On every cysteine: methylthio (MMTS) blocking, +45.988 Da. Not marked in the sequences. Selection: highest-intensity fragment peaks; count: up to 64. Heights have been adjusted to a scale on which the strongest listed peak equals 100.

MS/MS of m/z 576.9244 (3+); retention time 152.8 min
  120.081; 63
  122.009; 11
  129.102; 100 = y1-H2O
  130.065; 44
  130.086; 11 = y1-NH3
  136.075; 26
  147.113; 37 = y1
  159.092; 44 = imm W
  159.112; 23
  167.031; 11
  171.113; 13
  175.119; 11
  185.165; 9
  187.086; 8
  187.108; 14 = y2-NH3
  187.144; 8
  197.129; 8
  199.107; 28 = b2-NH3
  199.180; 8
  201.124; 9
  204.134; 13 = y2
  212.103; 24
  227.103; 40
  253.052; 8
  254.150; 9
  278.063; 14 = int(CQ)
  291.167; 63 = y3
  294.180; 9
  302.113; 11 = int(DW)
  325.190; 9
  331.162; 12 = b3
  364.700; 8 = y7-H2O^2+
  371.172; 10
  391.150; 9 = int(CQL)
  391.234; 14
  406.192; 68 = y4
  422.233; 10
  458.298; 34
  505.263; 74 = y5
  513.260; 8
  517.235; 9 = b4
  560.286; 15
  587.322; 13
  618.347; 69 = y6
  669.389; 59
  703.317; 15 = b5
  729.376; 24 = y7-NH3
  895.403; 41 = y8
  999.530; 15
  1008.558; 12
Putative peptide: SKDWWMCQLVDSGK
ID confidence: 99%
Theoretical neutral mass: 1727.7470 Da | Bond coverage: 10 of 13 | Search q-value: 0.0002 | Protein match: Actin cytoskeleton-regulatory complex protein SLA1 (SLA1, P32790) | Order not fixed by the main ion series: S1-D3, C7-Q8

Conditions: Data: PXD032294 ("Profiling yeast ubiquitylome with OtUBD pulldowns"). This sample is of Saccharomyces cerevisiae origin. Sample details: material: whole cell lysate, affinity pulldown eluate; medium: YPD; time: mid-exponential phase. Protein digestion was performed with trypsin. Source instrument: Q Exactive.